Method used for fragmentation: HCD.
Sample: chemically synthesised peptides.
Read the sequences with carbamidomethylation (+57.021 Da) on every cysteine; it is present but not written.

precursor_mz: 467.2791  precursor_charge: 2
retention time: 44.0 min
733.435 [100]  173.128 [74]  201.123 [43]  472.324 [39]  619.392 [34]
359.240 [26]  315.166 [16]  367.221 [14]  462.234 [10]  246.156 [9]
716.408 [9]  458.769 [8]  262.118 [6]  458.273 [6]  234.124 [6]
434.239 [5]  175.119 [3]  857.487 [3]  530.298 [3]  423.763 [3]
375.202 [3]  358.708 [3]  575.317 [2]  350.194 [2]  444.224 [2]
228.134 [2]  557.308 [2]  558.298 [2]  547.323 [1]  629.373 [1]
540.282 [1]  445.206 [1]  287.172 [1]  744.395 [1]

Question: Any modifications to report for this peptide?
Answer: Nope.

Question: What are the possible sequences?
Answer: SLNFILAR (0.99)

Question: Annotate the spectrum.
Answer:
- y1 +R, 175.12
- y2 +A, 246.16
- y3 +L, 359.24
- y4 +I, 472.32
- y5 +F, 619.39
- y6 +N, 733.44
- y6(2+), 367.22
- y7(2+) +L, 423.76
- b2 +SL, 201.12
- b3 +N, 315.17
- b4 +F, 462.23
- b5 +I, 575.32
- y6-NH3, 716.41
- y6-NH3(2+), 358.71
- b4-H2O, 444.22
- b4-NH3, 445.21
- b5-H2O, 557.31
- a2, 173.13
- a3, 287.17
- a4, 434.24
- a5, 547.32
- prec-H2O(2+), 458.27
- prec-NH3(2+), 458.77
- int. LN, 228.13
- int. NF-CO, 234.12
- int. NF, 262.12
- int. LNF, 375.20

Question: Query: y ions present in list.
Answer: y1, y2, y3, y4, y5, y6 and y7.

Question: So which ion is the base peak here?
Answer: m/z 733.435 corresponds to y6, i.e. the last 6 residues (NFILAR), charge 1+.

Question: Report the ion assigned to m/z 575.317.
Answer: The identity of the m/z 575.317 peak is b5: the first 5 residues (SLNFI), charge 1+.